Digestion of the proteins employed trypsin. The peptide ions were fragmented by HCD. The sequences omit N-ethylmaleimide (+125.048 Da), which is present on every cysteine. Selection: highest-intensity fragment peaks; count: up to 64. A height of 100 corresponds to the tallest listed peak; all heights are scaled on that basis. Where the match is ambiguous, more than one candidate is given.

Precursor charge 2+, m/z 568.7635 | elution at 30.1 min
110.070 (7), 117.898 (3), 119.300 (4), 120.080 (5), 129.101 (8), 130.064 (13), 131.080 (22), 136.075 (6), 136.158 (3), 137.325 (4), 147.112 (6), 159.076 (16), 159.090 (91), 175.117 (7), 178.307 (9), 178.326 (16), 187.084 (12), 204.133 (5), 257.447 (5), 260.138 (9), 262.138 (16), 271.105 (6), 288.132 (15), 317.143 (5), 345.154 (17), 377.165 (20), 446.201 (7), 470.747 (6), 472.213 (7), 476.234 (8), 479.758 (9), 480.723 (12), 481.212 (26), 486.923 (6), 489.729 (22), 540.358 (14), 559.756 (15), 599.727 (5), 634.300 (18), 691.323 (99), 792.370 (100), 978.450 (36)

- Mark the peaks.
  147.112 -> y1 +K, 262.138 -> y2 +D, 377.165 -> y3 +D, 476.234 -> y4 +V, 634.300 -> y6 +SA, 691.323 -> y7 +G, 792.370 -> y8 +T, 978.450 -> y9 +W, 489.729 -> y9^2, 159.076 -> b2 +SA, 345.154 -> b3 +W, 446.201 -> b4 +T, 129.101 -> y1-H2O, 480.723 -> y9-H2O^2, 481.212 -> y9-NH3^2, 131.080 -> a2, 559.756 -> p-H2O^2, 260.138 -> internal WT-CO, 288.132 -> internal WT, 317.143 -> internal TGSA, 159.090 -> imm W

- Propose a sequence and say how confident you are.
  #1 SAWTGSAVDDK - secure

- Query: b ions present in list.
  b2, b3 and b4.

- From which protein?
  leucine--tRNA ligase (RHTO0S_16e04390g, A0A061BE33, Rhodotorula toruloides), residues 1008 to 1018.

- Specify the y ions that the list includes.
  y1, y2, y3, y4, y6, y7, y8 and y9.